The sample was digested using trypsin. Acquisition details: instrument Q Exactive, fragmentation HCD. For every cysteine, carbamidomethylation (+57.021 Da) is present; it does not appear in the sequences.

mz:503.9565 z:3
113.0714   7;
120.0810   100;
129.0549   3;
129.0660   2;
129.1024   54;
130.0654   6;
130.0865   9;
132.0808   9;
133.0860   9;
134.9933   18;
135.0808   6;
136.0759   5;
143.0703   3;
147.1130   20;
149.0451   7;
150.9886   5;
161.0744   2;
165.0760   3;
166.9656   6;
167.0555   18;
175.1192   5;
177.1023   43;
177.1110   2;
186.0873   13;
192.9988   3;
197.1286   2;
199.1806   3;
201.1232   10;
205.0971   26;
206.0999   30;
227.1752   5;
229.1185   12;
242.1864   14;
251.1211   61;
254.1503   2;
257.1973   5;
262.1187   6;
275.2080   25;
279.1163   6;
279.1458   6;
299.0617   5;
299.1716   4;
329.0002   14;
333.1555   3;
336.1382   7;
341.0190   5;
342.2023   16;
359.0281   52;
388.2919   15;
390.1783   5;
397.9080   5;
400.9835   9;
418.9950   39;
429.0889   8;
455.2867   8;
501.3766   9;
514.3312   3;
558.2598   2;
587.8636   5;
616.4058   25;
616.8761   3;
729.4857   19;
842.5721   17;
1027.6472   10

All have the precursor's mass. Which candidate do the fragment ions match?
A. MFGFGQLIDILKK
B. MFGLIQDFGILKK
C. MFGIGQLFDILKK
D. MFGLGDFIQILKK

Answer: A

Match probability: 99%
Fragment assignments:
ion	m/z
F immonium	120.0810
y1-H2O	129.1024
y1-NH3	130.0865
y1	147.1130
a2	251.1211
y2-H2O	257.1973
internal GFG	262.1187
y2	275.2080
b2	279.1163
internal GQL	299.1716
internal FGQ	333.1555
b3	336.1382
internal LID	342.2023
y3	388.2919
internal GFGQ	390.1783
internal LIDI	455.2867
y4	501.3766
y9++	514.3312
y10++	587.8636
y5	616.4058
y6	729.4857
y7	842.5721
y9	1027.6472